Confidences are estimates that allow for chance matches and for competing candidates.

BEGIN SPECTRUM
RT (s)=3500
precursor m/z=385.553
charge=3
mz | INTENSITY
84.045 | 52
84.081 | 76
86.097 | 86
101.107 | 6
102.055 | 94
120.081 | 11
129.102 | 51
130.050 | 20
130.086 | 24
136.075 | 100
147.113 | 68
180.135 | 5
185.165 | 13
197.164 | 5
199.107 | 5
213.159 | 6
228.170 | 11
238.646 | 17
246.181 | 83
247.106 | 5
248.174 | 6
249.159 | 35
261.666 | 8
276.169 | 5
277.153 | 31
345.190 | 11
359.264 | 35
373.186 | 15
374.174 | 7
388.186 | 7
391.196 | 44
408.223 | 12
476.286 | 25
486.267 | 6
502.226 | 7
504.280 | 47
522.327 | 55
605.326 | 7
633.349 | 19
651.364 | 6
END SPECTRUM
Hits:
1. KFDIEYIVK: very strong
Modifications: none
Molecular formula: C56H87N11O15
Bond coverage: 7 of 8
Neutral mass: 1153.637 Da
Matched peaks: 84.045 is E-18 immonium; 84.081 is K-17 immonium; 86.097 is L/I immonium; 101.107 is a1; 102.055 is E immonium; 120.081 is F immonium; 129.102 is y1-18; 130.086 is y1-17; 136.075 is Y immonium; 147.113 is y1; 180.135 is y3(2+); 185.165 is internal IV-28; 213.159 is internal IV; 228.170 is y2-18; 246.181 is y2; 248.174 is a2; 249.159 is internal YI-28; 261.666 is y4(2+); 276.169 is b2; 277.153 is internal YI; 359.264 is y3; 373.186 is b3-18; 374.174 is b3-17; 391.196 is b3; 476.286 is a4; 486.267 is b4-18; 504.280 is b4; 522.327 is y4; 651.364 is y5

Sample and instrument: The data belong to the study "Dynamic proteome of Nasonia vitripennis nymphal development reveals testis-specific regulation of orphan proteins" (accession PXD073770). The analysed material came from Nasonia vitripennis. The digest was prepared with trypsin. Instrument used: Q Exactive HF.